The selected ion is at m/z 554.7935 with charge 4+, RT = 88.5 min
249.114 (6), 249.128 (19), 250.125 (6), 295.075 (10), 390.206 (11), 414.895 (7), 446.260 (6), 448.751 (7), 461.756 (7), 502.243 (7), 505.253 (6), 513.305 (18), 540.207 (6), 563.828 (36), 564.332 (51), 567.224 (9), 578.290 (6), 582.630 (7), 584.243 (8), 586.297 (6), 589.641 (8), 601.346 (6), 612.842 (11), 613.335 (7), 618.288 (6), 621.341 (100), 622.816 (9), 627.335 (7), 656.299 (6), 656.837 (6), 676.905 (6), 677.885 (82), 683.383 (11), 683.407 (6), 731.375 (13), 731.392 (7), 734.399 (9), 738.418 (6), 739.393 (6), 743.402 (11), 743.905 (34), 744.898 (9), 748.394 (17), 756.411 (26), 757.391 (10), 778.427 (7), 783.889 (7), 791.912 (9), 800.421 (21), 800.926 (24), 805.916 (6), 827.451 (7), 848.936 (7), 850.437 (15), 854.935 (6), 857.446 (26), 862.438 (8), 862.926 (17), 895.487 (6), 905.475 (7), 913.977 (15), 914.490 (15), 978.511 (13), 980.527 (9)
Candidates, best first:
1) IFELNNMLDTIRPFLHSR: 0.99
Modifications: none; Calculated monoisotopic mass: 2215.1572 Da; Error: -5.5 ppm; Matched intensity: 56%; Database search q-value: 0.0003
Peak identities: b3 390.21; y8(2+) 513.31; y9(2+) 563.83; y9(2+) iso1 564.33; y10(2+) 621.34; y11(2+) 677.89; b6 731.38; y12-18(2+) 734.40; y6-17 739.39; y12(2+) 743.40; y6 756.41; y13-17(2+) 791.91; y13(2+) 800.42; y13(2+) iso1 800.93; y14-17(2+) 848.94; y14(2+) 857.45; y7-17 895.49; y15-17(2+) 905.48; y15(2+) 913.98; y16(2+) 978.51

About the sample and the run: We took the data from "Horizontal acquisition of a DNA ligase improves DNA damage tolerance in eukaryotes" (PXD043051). Source species: Adineta vaga. Sample details: material: whole animal soluble protein extract. Cleavage enzyme: trypsin. Data acquired on timsTOF Pro.